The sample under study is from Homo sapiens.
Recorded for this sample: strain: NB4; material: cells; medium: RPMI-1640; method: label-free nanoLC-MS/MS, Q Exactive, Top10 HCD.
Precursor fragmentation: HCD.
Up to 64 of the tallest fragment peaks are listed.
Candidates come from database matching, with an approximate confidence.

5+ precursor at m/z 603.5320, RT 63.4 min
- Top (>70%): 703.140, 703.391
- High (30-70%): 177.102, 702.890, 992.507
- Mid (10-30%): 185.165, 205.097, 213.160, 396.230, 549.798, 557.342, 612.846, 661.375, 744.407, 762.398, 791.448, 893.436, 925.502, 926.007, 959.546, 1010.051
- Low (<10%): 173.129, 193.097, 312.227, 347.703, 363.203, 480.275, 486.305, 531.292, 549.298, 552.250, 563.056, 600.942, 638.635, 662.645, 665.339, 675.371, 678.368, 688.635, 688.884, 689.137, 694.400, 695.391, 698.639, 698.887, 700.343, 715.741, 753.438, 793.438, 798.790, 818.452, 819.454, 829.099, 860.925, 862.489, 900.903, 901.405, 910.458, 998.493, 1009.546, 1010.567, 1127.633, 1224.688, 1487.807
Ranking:
#1 GFGGSNVHIILRPNTQPPPAPAPHATLPR isolated at M+1 (0.90)
Mods: none; Elemental formula: C136H214N42O36; Bonds covered: 11 of 28; From protein: Fatty acid synthase (FASN, P49327); Residues: 394-422; Observed mass: 3012.624 Da (M+1 peak)
Matched peaks:
- a2, 177.102
- b2, 205.097
- y6^2, 347.703
- internal PPPA, 363.203
- y7^2, 396.230
- y9^2, 480.275
- y4, 486.305
- internal PPPAPA, 531.292
- y5, 557.342
- y12^2, 612.846
- y13^2, 661.375
- y6, 694.400
- y7, 791.448
- y22^3, 798.790
- y8, 862.489
- y9, 959.546
- y11, 1127.633
- y12, 1224.688